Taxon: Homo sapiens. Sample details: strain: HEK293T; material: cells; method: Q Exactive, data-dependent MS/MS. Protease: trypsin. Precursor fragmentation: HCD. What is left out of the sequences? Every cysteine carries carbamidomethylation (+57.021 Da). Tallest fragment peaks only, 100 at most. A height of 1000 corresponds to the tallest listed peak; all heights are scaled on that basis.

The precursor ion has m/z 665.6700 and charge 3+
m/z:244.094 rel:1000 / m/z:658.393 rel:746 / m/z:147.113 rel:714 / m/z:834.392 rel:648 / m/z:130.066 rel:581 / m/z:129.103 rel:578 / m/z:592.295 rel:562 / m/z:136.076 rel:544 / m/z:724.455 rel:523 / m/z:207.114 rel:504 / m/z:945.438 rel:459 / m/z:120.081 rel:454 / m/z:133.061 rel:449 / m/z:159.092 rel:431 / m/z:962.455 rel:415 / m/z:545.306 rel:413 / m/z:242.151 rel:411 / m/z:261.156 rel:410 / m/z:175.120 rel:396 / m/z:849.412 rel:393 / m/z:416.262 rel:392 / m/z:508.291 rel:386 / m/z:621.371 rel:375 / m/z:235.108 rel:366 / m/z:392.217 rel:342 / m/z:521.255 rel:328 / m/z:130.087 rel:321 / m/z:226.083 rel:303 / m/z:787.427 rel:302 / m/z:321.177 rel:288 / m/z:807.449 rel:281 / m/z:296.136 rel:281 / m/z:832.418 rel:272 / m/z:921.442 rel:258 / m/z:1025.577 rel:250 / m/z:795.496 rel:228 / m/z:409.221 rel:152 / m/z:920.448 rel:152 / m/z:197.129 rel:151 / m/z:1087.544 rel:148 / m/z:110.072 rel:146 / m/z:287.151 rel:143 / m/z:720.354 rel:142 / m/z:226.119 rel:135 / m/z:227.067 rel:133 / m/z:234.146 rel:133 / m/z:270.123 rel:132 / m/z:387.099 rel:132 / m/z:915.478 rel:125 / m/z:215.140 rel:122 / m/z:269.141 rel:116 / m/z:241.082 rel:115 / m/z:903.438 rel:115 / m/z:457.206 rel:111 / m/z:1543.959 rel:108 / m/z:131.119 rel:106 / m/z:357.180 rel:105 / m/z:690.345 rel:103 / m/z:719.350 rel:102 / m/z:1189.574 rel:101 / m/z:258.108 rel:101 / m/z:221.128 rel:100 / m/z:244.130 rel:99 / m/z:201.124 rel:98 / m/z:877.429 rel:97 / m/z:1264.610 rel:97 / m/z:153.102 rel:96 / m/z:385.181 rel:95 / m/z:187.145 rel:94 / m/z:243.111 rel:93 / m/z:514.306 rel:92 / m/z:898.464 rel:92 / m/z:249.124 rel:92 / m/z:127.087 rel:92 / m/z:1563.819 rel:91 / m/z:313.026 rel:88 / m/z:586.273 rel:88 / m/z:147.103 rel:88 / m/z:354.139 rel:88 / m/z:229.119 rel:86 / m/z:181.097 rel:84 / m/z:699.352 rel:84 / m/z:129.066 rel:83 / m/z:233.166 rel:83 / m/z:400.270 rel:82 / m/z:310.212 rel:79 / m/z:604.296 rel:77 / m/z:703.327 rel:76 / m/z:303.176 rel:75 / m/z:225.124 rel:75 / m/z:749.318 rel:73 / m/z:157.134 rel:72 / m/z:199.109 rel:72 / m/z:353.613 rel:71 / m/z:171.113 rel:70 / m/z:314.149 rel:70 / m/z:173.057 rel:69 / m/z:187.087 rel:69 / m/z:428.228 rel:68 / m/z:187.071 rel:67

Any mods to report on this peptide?
Yes. The peptide carries the following: carbamylation on the N-terminus.

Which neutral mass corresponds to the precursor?
(m/z − 1.00728) × 3 = 1993.988 Da.

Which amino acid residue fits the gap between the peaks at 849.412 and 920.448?
The gap comes to 71.036. The residue that fits is alanine (A), residue mass 71.037.

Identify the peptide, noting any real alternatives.
(carb)-SGSKAFLDALQNQAEASSK
Confidence: very likely, 90%

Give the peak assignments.
147.11 y1+ +K | 234.15 y2+ +S | 321.18 y3+ +S | 392.22 y4+ +A | 521.26 y5+ +E | 592.30 y6+ +A | 720.35 y7+ +Q | 834.39 y8+ +N | 962.46 y9+ +Q | 849.41 b8+ | 920.45 b9+ +A | 129.10 y1-H2O+ | 130.09 y1-NH3+ | 703.33 y7-NH3+ | 385.18 b4-H2O+ | 457.21 b5-NH3+ | 314.15 internal NQA | 120.08 imm. F

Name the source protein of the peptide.
Heat shock protein 75 kDa, mitochondrial (TRAP1, Q12931), residues 178 to 196.

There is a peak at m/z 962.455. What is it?
m/z 962.455, ion y9+, the last 9 residues (QNQAEASSK), charge 1+.

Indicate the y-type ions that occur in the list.
y1, y2, y3, y4, y5, y6, y7, y8 and y9.

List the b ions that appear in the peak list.
b8 and b9.